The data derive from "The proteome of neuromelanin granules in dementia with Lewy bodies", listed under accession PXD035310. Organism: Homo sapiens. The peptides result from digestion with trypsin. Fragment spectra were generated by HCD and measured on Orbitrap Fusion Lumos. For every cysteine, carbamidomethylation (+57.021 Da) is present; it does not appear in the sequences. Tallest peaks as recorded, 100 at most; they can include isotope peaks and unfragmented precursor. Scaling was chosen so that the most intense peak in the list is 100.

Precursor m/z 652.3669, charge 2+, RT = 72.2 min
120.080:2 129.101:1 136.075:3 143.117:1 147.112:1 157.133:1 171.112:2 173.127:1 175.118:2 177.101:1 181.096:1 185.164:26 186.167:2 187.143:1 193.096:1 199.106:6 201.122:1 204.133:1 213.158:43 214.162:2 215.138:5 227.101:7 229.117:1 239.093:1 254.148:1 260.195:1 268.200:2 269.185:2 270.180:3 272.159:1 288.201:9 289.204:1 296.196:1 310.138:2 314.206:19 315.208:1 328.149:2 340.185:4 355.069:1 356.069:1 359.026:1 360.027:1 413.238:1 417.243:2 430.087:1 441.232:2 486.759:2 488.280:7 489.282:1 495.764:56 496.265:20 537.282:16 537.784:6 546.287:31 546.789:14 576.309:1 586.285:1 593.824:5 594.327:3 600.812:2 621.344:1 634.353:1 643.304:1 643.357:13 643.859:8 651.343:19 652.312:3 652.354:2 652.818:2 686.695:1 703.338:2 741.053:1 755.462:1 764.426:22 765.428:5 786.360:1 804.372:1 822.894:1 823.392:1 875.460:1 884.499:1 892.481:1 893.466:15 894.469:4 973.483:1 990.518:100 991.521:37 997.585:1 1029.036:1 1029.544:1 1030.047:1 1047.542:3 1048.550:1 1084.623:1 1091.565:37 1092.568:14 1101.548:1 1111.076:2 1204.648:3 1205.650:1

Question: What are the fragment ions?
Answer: y1 at 175.118, y2 at 288.201, y3 at 417.243, y4 at 488.280, y6 at 764.426, y7 at 893.466, y8 at 990.518, y8 2+ at 495.764, y9 at 1091.565, y9 2+ at 546.287, y10 at 1204.648, b2 at 213.158, b3 at 314.206, y7-H2O at 875.460, y8-H2O 2+ at 486.759, y9-H2O 2+ at 537.282, y10-H2O 2+ at 593.824, b3-H2O at 296.196, a2 at 185.164, p-H2O 2+ at 643.357, TP-CO internal at 171.112, TP-H2O internal at 181.096, LT-CO internal at 187.143, TP internal at 199.106, LT internal at 215.138, PE internal at 227.101, TPE-H2O internal at 310.138, TPE internal at 328.149, PEL internal at 340.185, LTPE internal at 441.232, Imm-Y at 136.075, a2 iso1 at 186.167, b2 iso1 at 214.162, y2 iso1 at 289.204, b3 iso1 at 315.208, y4 iso1 at 489.282, y8 2+ iso1 at 496.265, y9-H2O 2+ iso1 at 537.784, y9 2+ iso1 at 546.789, y10-H2O 2+ iso1 at 594.327, p-H2O 2+ iso1 at 643.859, y6 iso1 at 765.428, y7 iso1 at 894.469, y8 iso1 at 991.521, y9 iso1 at 1092.568, y10 iso1 at 1205.650

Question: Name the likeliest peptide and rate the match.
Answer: {"VLTPELYAELR": "99%"}

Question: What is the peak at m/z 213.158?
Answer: mz=213.158; ion=b2; description=the first 2 residues (VL), charge 1+

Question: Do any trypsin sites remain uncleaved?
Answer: There are none.